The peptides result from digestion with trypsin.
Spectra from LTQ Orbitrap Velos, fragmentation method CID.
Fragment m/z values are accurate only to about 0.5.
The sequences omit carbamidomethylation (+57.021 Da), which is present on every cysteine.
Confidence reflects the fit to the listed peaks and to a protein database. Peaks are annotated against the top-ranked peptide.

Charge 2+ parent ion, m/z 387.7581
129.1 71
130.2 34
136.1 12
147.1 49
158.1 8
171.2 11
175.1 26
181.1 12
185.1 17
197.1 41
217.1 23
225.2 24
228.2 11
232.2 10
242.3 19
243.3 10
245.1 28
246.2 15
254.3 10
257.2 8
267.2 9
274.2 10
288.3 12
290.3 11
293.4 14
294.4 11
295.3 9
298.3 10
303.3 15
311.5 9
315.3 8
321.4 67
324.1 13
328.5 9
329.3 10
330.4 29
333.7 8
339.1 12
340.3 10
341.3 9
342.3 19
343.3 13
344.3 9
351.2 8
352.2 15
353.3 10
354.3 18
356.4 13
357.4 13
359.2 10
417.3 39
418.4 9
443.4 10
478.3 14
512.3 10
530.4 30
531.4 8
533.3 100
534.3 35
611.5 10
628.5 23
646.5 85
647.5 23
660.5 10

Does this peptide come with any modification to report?
No, there is none to report.

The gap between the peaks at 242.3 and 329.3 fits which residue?
Gap 87.0: serine (S), residue mass 87.0.

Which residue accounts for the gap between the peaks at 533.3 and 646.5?
Spacing 113.2 -> leucine or isoleucine (L/I), residue mass 113.1.

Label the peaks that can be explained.
129.1	y1-H2O+
147.1	y1+
225.2	b2-NH3+
228.2	y2-H2O+
242.3	b2+
246.2	y2+
329.3	b3+
342.3	y3-NH3+
359.2	y3+
512.3	b5-NH3+
533.3	y5+
534.3	y5+ isotope
646.5	y6+
647.5	y6+ isotope

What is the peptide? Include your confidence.
KISSLVK
Confidence: strong
Also possible: nothing close

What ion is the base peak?
The identity of the m/z 533.3 peak is y5+: the last 5 residues (SSLVK), charge 1+.